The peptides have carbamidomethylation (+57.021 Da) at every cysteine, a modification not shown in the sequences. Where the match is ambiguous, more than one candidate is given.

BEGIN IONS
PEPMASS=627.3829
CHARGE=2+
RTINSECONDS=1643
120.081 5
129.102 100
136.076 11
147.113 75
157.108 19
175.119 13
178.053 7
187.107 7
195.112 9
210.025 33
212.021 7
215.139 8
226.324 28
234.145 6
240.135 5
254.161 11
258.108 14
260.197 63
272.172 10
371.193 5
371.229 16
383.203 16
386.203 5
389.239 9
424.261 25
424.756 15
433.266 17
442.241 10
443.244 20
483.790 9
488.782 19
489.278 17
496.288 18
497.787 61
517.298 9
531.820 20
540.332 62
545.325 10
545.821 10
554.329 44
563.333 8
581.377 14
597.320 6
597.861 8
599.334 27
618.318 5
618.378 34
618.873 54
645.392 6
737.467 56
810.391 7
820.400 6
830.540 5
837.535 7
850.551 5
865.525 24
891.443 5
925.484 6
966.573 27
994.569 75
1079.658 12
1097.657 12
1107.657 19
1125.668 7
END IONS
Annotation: y1 147.113, y2 260.197, y3 389.239, y4 517.298, y5 645.392, y9 1097.657, b2 254.161, b3 383.203, b4 496.288, b6 737.467, b7 865.525, b7^2 433.266, b8 994.569, b8^2 497.787, b9 1107.657, b9^2 554.329, y1-18 129.102, y3-18 371.229, y9-18^2 540.332, b7-18^2 424.261, b7-17^2 424.756, b8-18^2 488.782, b8-17^2 489.278, b9-18^2 545.325, b9-17^2 545.821, a7 837.535, a8 966.573, a9 1079.658, precursor-18^2 618.378, precursor-17^2 618.873, internal-QE 258.108, internal-QEI 371.193, internal-KQE 386.203
Sequences that fit:
1. RPEILKQEIK: 99%
Modified residues: none | Calculated monoisotopic mass: 1252.7503 Da | Precursor error: +0.7 ppm | Protein match: AP-2 complex subunit beta (Ap2b1, P62944) | Measured neutral mass: 1252.751 Da | Order not shown by the fragments: none

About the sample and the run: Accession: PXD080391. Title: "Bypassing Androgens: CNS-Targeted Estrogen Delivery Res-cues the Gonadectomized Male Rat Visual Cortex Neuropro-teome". Organism: Rattus norvegicus. Sample details: strain: Brown Norway; material: visual cortex. Digest: trypsin. MS used: Orbitrap Exploris 480.